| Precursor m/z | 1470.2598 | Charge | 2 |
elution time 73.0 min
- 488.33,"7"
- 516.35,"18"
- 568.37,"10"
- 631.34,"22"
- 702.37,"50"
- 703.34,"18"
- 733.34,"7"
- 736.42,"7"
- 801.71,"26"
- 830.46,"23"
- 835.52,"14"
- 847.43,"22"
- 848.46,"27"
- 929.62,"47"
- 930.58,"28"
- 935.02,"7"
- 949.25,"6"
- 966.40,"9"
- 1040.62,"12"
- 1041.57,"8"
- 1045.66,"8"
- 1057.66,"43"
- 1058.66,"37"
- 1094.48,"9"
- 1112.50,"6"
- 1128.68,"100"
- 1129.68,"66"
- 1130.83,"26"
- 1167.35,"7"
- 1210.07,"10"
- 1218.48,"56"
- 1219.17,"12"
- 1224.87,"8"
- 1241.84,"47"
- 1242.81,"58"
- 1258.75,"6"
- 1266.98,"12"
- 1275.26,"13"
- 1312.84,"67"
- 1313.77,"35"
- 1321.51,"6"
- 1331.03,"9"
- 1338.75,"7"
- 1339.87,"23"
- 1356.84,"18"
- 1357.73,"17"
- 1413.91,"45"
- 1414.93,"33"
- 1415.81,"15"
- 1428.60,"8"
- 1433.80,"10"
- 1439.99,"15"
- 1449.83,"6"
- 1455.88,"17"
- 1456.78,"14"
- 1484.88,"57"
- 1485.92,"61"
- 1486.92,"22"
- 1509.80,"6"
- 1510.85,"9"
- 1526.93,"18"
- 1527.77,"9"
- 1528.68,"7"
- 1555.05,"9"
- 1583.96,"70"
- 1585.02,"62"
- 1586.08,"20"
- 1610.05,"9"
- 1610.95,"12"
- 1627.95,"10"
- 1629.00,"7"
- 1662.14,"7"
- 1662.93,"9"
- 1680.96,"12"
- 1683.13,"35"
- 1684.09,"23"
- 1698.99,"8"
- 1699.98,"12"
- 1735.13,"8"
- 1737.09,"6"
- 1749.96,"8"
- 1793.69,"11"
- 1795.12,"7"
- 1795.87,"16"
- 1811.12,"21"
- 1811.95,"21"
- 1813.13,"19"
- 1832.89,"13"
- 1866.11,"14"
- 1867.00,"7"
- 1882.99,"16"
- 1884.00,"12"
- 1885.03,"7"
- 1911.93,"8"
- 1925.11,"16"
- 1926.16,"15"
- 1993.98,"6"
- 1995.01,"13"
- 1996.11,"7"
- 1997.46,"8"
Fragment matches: {"488.33": "b4-NH3+", "516.35": "y4+", "631.34": "y5+", "702.37": "y6+", "703.34": "y6+ M+1", "830.46": "b7-NH3+", "847.43": "b7+", "929.62": "y9+", "930.58": "y9+ M+1", "1040.62": "y10-NH3+", "1041.57": "y10-NH3+ M+1", "1057.66": "y10+", "1112.50": "b10-NH3+", "1128.68": "y11+", "1218.48": "y24++", "1224.87": "y12-NH3+", "1241.84": "y12+", "1275.26": "y25++", "1312.84": "y13+", "1313.77": "y13+ M+1", "1338.75": "b12-H2O+", "1356.84": "b12+", "1357.73": "b12+ M+1", "1413.91": "y14+", "1414.93": "y14+ M+1", "1455.88": "b13+", "1456.78": "b13+ M+1", "1484.88": "y15+", "1485.92": "y15+ M+1", "1509.80": "b14-NH3+", "1526.93": "b14+", "1527.77": "b14+ M+1", "1583.96": "y16+", "1585.02": "y16+ M+1", "1610.95": "b15-NH3+", "1627.95": "b15+", "1629.00": "b15+ M+1", "1680.96": "b16-H2O+", "1683.13": "y17+", "1684.09": "y17+ M+1", "1698.99": "b16+", "1795.12": "b17-NH3+", "1811.12": "y18+", "1866.11": "b18-NH3+", "1867.00": "b18-NH3+ M+1", "1882.99": "b18+", "1884.00": "b18+ M+1", "1925.11": "y19+", "1926.16": "y19+ M+1", "1993.98": "b19-NH3+"}
Ranked matches:
  YVQNPNMPANQVVATALAQGAVADEVLR: 99%
Modifications: none
Matched intensity: 65%
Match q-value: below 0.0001
Organism: Cutibacterium granulosum
Observed mass: 2938.505 Da
Order not fixed by the main ion series: Y1-Q3, P5-M7, P8-A9, G20-V22, E25-R28

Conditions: The sample is from Cutibacterium granulosum DSM 20700. Proteins were proteolysed with trypsin. Precursors were fragmented using CID; instrument: Orbitrap Fusion Lumos. Fragment tolerance: 0.5 m/z.